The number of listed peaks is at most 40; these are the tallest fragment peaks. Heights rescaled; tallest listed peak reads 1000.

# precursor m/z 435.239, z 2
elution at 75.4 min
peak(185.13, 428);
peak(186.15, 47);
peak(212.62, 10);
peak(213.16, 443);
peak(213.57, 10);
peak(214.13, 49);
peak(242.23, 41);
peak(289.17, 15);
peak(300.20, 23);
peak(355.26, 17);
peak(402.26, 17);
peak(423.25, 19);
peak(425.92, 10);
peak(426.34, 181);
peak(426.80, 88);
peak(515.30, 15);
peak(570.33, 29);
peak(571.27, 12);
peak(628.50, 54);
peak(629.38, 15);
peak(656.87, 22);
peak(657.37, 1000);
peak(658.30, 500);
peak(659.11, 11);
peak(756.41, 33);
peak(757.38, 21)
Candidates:
1) LVSFFEK [near certain]
PTMs: none; Chemical formula: C43H64N8O11; Intensity explained: 86%
Annotation: y3 (423.25); y4 (570.33); y5 (657.37); y6 (756.41); b2 (213.16); b3 (300.20); a2 (185.13); p-H2O^2 (426.34); y4 M+1 (571.27); y5 M+1 (658.30); y6 M+1 (757.38)

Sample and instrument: The sample was sourced from Prymnesium parvum. Sample details: strain: 12B1; material: lyophilized cell pellet; extract: tryptic peptides (urea/SDS lysate). For digestion, trypsin was used. Instrument = Orbitrap Fusion; fragmentation = CID. Expect fragment mass errors of up to 0.5 m/z.